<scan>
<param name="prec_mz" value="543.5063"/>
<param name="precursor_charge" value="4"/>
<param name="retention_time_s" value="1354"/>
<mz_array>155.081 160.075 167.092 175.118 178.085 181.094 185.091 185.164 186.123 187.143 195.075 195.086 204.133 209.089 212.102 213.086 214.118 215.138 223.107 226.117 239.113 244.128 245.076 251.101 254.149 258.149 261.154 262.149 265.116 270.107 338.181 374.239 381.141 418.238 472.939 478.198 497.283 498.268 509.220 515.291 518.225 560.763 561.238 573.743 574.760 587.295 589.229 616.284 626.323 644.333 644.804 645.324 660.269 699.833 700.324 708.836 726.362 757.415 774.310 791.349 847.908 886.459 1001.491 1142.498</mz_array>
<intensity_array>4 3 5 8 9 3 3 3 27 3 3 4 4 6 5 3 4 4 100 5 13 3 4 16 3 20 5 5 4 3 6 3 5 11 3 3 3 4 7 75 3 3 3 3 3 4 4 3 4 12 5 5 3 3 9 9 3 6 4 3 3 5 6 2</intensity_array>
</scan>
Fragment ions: 155.081 internal PG, 175.118 y1, 185.091 internal PD-CO, 213.086 internal PD, 223.107 a2, 244.128 internal KD, 245.076 internal DE, 251.101 b2, 254.149 internal PGV, 258.149 y5^2, 262.149 y2, 270.107 internal PDG, 418.238 y4, 497.283 y5-H2O, 498.268 y5-NH3, 515.291 y5, 626.323 y6-H2O, 644.333 y6, 726.362 y13^2, 757.415 y7, 847.908 y16^2, 886.459 y8, 1001.491 y9
Assignment: SYEPDGAHANKDELEPGVSR - 99%
Mods: none | Molecular formula: C91H139N27O35 | Matched intensity: 60% | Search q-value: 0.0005 | Protein: Iron starvation induced protein (ISIP3, B7G4H8) | Protein positions: 80-99 | Taxon: Phaeodactylum tricornutum

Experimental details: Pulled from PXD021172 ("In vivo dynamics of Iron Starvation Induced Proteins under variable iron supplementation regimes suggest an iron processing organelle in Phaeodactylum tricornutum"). Species: Phaeodactylum tricornutum. The study follows the in vivo localisation of fluorescently tagged iron starvation induced proteins in the diatom Phaeodactylum tricornutum under different iron sources and iron status. A global proteomic analysis compared iron-deficient cells with iron-deficient cells exposed to the siderophore-analogue gallium-desferrichrome (Ga(III)-DFCH) to identify cellular responses to siderophores. Sample details: material: cells. Digest: trypsin. Recorded on Q Exactive Plus.